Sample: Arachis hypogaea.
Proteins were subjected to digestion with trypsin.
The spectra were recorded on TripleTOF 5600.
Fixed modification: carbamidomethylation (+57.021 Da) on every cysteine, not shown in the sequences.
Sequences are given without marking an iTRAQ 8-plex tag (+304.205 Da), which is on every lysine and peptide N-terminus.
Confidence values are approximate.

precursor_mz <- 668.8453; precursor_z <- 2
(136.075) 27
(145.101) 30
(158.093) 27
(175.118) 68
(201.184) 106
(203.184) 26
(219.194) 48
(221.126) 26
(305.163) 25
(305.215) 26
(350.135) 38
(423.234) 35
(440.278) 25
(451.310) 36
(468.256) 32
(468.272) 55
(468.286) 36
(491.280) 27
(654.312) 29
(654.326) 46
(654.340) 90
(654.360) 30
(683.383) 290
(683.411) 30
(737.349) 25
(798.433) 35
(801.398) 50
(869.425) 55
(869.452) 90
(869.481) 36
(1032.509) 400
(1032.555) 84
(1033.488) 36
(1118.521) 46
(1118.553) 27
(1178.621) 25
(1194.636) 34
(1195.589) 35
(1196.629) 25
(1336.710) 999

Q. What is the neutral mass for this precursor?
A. 1335.676 Da, i.e. (m/z − 1.00728) × 2.

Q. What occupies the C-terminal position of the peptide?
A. That is arginine (R).

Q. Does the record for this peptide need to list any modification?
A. Modifications to report: none.

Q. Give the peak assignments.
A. {"immonium Y": 136.075, "y1-NH3": 158.093, "y1": 175.118, "y2-NH3": 305.163, "tag ion": 305.215, "y3": 423.234, "a1": 440.278, "b1": 468.272, "b3": 654.340, "y5": 683.383, "b4": 801.398, "y7": 869.452, "prec": 1336.710}

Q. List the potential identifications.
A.
1. YADFLTFR, probability 0.99

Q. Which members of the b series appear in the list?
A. b1, b3 and b4.

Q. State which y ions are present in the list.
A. y1, y3, y5 and y7.

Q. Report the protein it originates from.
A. Photosystem I P700 chlorophyll a apoprotein A1 (Ahy_A08g038876, A0A445BUM3), residues 269 to 276; it is shared, with other genes numbering 8.

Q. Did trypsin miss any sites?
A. Zero.